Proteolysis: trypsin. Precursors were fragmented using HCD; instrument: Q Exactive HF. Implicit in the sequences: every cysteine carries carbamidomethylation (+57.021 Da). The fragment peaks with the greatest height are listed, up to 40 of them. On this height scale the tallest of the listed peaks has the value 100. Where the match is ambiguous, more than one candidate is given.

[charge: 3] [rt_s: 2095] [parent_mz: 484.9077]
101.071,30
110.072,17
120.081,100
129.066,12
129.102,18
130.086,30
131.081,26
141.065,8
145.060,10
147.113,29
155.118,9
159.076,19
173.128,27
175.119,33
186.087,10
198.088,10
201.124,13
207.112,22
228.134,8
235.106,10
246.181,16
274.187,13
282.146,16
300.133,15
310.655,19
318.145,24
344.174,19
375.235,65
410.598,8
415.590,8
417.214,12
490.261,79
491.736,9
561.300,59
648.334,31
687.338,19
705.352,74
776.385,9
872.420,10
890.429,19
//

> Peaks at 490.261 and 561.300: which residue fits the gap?
Observed difference: 71.039. Matching residue: alanine (A). Residue mass: 71.037.

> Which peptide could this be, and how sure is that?
#1 FSTVQGGAGSADTVR: 99%

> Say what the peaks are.
ion	m/z
immonium Q	101.071
immonium F	120.081
internal GA	129.066
internal SA-CO	131.081
internal SA-H2O	141.065
internal GS	145.060
internal SA	159.076
internal TV-CO	173.128
y1	175.119
internal QG	186.087
internal TV	201.124
a2	207.112
internal VQ	228.134
b2	235.106
y2	274.187
b3-H2O	318.145
y7-H2O 2+	344.174
y3	375.235
y9 2+	417.214
y4	490.261
y5	561.300
y6	648.334
y7-H2O	687.338
y7	705.352
y8	776.385
y10-H2O	872.420
y10	890.429